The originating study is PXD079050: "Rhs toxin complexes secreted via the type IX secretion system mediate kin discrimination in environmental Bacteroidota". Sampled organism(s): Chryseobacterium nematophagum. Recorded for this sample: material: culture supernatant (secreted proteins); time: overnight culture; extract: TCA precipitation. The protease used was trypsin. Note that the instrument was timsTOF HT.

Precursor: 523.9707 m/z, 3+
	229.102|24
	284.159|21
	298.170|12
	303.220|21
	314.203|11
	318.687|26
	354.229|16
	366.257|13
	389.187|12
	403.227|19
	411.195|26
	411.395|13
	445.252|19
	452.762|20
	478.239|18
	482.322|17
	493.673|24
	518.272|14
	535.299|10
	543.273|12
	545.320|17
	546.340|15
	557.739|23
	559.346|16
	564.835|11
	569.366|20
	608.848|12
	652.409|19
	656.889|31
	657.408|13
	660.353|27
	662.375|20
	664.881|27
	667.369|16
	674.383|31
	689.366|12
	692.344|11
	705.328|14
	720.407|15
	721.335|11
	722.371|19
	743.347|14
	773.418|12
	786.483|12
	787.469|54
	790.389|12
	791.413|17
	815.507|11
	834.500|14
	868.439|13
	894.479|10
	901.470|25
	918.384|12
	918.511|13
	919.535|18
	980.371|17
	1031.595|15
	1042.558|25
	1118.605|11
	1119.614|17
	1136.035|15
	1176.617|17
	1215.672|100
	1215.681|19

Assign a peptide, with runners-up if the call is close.
IQIPSIMLELEKR [99%]

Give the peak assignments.
303.220 (y2+), 674.383 (y5+), 787.469 (y6+), 918.511 (y7+), 1031.595 (y8+), 1118.605 (y9+), 1215.681 (y10+), 664.881 (y11++), 652.409 (b6+), 901.470 (y7-NH3+), 720.407 (y12-NH3++), 445.252 (SIML internal)

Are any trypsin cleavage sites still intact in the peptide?
1 altogether: after K12.

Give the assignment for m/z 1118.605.
m/z 1118.605 represents y9+, namely the last 9 residues (SIMLELEKR), charge 1+.

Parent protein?
Phosphoribosylformylglycinamidine cyclo-ligase (purM, A0A3M7LAH2), residues 264 to 276.

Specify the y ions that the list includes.
y2, y5, y6, y7, y8, y9, y10 and y11.